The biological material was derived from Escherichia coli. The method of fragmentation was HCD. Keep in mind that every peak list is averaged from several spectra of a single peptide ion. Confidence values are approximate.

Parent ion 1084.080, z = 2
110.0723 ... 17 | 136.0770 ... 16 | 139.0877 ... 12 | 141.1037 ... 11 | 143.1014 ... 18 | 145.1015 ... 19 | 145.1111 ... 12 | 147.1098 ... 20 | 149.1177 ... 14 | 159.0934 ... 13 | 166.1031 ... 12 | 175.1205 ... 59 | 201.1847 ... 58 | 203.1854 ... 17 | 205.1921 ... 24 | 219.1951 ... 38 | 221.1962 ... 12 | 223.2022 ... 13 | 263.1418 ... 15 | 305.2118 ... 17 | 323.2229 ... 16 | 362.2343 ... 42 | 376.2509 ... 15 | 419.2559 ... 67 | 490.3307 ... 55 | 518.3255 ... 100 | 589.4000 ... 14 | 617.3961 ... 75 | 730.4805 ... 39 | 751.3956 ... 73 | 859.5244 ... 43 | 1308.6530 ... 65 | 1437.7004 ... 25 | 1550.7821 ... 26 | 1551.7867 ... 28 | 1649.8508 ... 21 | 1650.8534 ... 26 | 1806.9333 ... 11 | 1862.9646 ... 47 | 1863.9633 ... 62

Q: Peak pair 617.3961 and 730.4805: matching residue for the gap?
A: The match is leucine or isoleucine (L/I): gap 113.0844, residue mass 113.0841.

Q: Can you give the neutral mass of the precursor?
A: By the relation M = (m/z − 1.00728) × 2, M is 2166.145 Da.

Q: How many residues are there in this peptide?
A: Residues: 16.

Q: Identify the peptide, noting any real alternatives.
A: (itraq8)-GGVVIEPMLTDQWYVR (prob. 0.99)

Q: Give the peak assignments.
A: {"175.1205": "y1", "751.3956": "y5", "1308.6530": "y10", "1437.7004": "y11", "1550.7821": "y12", "1649.8508": "y13", "362.2343": "b1", "419.2559": "b2", "518.3255": "b3", "617.3961": "b4", "730.4805": "b5", "859.5244": "b6", "490.3307": "a3", "589.4000": "a4", "263.1418": "int. YV", "136.0770": "immonium Y", "159.0934": "immonium W", "305.2118": "tag ion", "1551.7867": "y12 iso1", "1650.8534": "y13 iso1"}

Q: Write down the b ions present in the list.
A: b1, b2, b3, b4, b5 and b6.

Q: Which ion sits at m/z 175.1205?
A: Peak at m/z 175.1205, assigned y1: the last residue (R), charge 1+.

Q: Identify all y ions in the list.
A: y1, y5, y10, y11, y12 and y13.